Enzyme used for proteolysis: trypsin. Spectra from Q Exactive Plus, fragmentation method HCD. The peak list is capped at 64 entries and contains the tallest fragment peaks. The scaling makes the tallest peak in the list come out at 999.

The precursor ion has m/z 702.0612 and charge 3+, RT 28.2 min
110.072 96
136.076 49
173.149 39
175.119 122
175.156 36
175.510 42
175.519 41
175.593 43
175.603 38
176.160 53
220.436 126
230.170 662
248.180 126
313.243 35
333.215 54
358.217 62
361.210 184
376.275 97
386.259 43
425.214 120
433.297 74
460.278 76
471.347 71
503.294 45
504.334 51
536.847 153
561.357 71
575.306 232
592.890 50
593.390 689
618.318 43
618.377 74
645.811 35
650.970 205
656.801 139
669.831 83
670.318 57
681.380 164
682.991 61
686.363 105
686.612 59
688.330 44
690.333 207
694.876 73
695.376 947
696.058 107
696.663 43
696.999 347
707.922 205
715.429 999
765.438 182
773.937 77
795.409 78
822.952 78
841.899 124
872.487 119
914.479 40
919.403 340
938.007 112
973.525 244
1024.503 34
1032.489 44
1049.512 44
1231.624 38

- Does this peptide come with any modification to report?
  Yes, the peptide is modified: a TMT 6/10/11-plex tag on the N-terminus, a TMT 6/10/11-plex tag on K8 and a TMT 6/10/11-plex tag on K14.

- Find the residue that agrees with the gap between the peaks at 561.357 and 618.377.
  The gap is 57.020, which matches glycine (G), residue mass 57.021.

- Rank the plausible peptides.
  [+229.1629]-MVDDNDLK[+229.1629]PGGAGK[+229.1629]
Confidence: firm
Alternative assignments: n/a

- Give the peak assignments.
  m/z 376.28: y1 +K[+229.1629]
m/z 433.30: y2 +G
m/z 504.33: y3 +A
m/z 561.36: y4 +G
m/z 618.38: y5 +G
m/z 715.43: y6 +P
m/z 358.22: y6++
m/z 536.85: y7++ +K[+229.1629]
m/z 593.39: y8++ +L
m/z 707.92: y10++ +ND
m/z 765.44: y11++ +D
m/z 822.95: y12++ +D
m/z 872.49: y13++ +V
m/z 361.21: b1 +[+229.1629]-M
m/z 460.28: b2 +V
m/z 575.31: b3 +D
m/z 690.33: b4 +D
m/z 919.40: b6 +ND
m/z 1032.49: b7 +L
m/z 695.38: b8++ +K[+229.1629]
m/z 333.22: a1
m/z 696.06: p-H2O+++
m/z 471.35: int LK[+229.1629]
m/z 230.17: whole tag